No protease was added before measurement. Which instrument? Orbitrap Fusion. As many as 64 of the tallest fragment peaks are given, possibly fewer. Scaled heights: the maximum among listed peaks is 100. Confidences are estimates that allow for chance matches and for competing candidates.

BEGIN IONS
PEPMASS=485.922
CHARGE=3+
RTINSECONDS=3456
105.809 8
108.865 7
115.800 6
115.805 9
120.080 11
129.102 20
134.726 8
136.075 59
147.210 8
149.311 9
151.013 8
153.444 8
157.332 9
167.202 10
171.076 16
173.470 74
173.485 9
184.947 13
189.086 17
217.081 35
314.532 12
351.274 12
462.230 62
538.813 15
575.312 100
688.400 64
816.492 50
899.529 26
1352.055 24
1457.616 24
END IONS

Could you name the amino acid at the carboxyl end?
Glycine, i.e. G.

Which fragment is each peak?
- y4, 462.230
- y5 +L, 575.312
- y6 +I, 688.400
- y7 +K, 816.492
- y9²⁺ +LM(+15.99), 538.813
- b2 +TD, 217.081
- y8-CH4SO, 899.529
- a2, 189.086
- imm(Y), 136.075

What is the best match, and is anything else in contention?
TDYLM(+15.99)KILTERG [99%]

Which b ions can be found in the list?
b2.

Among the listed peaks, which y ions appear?
y4, y5, y6, y7 and y9.

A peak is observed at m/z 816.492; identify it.
Ion y7 is the peak at m/z 816.492: the last 7 residues (KILTERG), charge 1+.

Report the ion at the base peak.
At m/z 575.312 the ion is y5, which denotes the last 5 residues (LTERG), charge 1+.